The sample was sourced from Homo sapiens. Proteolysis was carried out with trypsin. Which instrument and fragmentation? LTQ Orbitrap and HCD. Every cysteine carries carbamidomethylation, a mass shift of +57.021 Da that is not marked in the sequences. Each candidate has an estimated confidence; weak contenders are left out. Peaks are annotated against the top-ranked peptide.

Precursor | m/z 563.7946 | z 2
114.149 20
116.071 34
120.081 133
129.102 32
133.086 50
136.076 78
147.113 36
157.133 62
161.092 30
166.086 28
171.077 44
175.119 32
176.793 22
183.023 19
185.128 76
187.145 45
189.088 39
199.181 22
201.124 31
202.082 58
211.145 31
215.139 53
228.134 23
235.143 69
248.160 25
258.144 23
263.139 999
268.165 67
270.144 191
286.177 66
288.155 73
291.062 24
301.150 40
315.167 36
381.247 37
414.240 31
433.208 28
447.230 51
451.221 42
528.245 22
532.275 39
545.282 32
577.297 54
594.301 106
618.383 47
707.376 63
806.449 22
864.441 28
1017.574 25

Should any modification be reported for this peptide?
No, nothing to report.

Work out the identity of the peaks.
y1 +F	166.086
y2 +P	263.139
y5 +SNL	577.297
b2 +ST	189.088
b3 +V	288.155
b4 +Y	451.221
b8	864.441
b2-H2O	171.077
b3-H2O	270.144
b4-H2O	433.208
b5-H2O	532.275
a2	161.092
int TV	201.124
int SN	202.082
int LP	211.145
int NL	228.134
int VSN	301.150
int SNL	315.167
immonium F	120.081
immonium Y	136.076

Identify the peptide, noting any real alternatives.
STVYVSNLPF
How sure: firm
Close rivals: -

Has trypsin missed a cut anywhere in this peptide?
None.

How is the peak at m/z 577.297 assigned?
m/z 577.297 is labelled y5, which refers to the last 5 residues (SNLPF), charge 1+.

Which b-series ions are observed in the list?
b2, b3, b4 and b8.

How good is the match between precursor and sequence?
With a calculated m/z of 563.7926, the error comes to +3.6 ppm.